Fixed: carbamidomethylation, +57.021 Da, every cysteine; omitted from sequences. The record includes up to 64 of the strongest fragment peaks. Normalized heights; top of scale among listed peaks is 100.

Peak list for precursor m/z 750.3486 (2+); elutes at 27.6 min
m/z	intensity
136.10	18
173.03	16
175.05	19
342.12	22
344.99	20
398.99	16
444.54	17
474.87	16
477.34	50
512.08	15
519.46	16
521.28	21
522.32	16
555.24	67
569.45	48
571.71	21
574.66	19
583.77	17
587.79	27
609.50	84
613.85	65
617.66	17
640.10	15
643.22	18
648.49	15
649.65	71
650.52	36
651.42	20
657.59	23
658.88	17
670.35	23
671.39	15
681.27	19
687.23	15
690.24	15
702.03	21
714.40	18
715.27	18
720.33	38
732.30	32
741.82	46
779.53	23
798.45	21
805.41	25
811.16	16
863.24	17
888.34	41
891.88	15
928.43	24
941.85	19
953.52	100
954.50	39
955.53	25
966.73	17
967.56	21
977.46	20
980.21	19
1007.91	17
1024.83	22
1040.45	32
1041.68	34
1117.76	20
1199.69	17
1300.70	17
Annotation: y1 at 175.05, y4 at 555.24, y5 at 670.35, y7 at 953.52, y7^2 at 477.34, y8 at 1040.45, a2 at 173.03, prec-H2O^2 at 741.82, y7 M+1 at 954.50
Match: AETGTSPWDHKDR (0.99)
Mods: none; Formula: C63H94N20O23; Bonds covered: 5 of 12; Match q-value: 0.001; Neutral mass: 1498.683 Da

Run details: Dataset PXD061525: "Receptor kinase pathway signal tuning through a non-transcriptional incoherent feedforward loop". Biological source: Arabidopsis thaliana. The study asks how CLE45 peptide signalling through the receptor kinase BAM3 regulates its downstream effector MAKR5 in Arabidopsis vascular development. MAKR5-GFP was immunoprecipitated from wild-type or bam3-2 backgrounds after mock or CLE45 treatment in three experiments (roots, seedlings, VISUAL-assay cotyledons). Interactors and MAKR5 phosphorylation were analysed by LC-MS/MS. Sample details: treatment: CLE45 peptide; material: roots; dose: 20 nM; time: 3 h treatment; extract: anti-GFP immunoprecipitate, gel lane 15-250 kDa. Cleavage enzyme: trypsin. Instrument used: Orbitrap Fusion. Fragment tolerance: 0.5 m/z.